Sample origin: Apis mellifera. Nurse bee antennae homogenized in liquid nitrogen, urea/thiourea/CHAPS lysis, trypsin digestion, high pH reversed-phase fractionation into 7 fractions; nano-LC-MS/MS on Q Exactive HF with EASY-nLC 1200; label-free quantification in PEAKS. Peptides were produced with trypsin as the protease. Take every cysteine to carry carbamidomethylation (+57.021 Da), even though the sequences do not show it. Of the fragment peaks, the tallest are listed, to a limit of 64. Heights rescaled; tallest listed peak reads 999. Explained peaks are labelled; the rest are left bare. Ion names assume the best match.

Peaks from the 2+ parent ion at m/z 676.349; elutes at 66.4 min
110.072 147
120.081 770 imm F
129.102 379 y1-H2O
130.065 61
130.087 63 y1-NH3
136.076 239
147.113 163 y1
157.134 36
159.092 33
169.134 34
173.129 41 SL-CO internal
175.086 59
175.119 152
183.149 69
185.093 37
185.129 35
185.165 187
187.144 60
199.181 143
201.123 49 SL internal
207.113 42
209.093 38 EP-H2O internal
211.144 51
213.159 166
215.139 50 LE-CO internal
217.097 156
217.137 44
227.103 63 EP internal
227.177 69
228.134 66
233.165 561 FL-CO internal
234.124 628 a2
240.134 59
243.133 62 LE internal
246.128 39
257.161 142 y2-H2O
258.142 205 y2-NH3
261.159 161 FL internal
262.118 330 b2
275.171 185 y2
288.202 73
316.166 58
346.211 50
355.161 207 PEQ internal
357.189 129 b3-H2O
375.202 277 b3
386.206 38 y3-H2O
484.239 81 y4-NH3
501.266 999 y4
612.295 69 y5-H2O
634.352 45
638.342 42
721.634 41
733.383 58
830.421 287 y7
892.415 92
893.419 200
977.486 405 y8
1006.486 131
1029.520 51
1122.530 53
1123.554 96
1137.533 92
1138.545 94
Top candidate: NFLFSLEPEQK
Probability: 99%
Modified residues: none
Elemental formula: C63H94N14O19
Calculated mass: 1350.6820 Da
Explained intensity: 67%
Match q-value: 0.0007
Protein: Dolichyl-diphosphooligosaccharide--protein glycosyltransferase subunit 1 (Rpn1, A0A7M6UGK8)
Residues: 69-79
Species: Apis mellifera
Precursor neutral mass: 1350.683 Da
Order taken from the database: N1-F2, S5-E7, P8-E9